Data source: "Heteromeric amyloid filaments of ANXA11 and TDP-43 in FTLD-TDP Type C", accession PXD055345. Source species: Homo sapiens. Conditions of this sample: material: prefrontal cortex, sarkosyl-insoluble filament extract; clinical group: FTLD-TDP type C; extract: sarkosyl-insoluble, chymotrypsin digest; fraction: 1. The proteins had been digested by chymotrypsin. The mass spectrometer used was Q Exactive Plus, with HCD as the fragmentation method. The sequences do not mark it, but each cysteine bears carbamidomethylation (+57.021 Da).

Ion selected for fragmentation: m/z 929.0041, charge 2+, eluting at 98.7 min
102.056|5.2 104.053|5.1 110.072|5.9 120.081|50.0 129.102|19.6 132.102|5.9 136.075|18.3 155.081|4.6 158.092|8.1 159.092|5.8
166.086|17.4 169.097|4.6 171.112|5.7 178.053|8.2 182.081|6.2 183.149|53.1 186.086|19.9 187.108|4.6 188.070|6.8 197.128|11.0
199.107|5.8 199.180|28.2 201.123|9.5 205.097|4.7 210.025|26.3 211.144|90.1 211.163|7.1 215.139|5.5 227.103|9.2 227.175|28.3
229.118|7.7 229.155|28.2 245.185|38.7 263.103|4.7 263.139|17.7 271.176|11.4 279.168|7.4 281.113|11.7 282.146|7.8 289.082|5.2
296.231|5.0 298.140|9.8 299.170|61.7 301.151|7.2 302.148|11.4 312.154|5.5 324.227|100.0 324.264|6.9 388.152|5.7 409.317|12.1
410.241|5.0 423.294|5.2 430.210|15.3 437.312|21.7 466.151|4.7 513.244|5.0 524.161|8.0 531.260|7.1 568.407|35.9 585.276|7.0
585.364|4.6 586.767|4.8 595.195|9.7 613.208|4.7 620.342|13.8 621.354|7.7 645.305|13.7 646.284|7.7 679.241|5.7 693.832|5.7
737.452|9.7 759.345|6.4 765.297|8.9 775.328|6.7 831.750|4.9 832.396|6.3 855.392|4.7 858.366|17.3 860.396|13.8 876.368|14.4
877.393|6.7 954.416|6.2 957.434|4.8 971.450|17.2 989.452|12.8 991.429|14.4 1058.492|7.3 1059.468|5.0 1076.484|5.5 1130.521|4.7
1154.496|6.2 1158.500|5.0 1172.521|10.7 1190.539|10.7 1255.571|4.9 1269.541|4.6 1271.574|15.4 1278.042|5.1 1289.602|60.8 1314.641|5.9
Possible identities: {"NALMTDETISNVPILIL": "99%"}
Elemental formula: C82H141N19O27S
Calculated monoisotopic mass: 1855.9965 Da
Share of listed intensity explained: 43%
Bonds covered: 13 of 16
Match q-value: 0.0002
Protein: Small COPII coat GTPase SAR1A (SAR1A, Q9NR31)
Residues: 116-132
Neutral mass: 1855.994 Da
Order not shown by the fragments: N1-A2, P13-L15
Labelled peaks: [(324.227, "internal PIL"), (299.170, "b3"), (1289.602, "b12"), (245.185, "y2"), (568.407, "y5"), (227.175, "y2-H2O"), (437.312, "internal PILI"), (186.086, "b2"), (858.366, "b8-H2O"), (971.450, "b9-H2O"), (1271.574, "b12-H2O"), (430.210, "b4"), (876.368, "b8"), (989.452, "b9"), (271.176, "a3"), (1172.521, "b11-H2O"), (1190.539, "b11"), (158.092, "a2"), (282.146, "b3-NH3"), (646.284, "b6"), (1058.492, "b10-H2O"), (301.151, "internal SNV"), (531.260, "b5"), (775.328, "b7"), (132.102, "y1"), (1076.484, "b10"), (102.056, "imm(E)"), (423.294, "internal VPIL"), (104.053, "imm(M)"), (513.244, "b5-H2O"), (1059.468, "b10-NH3")]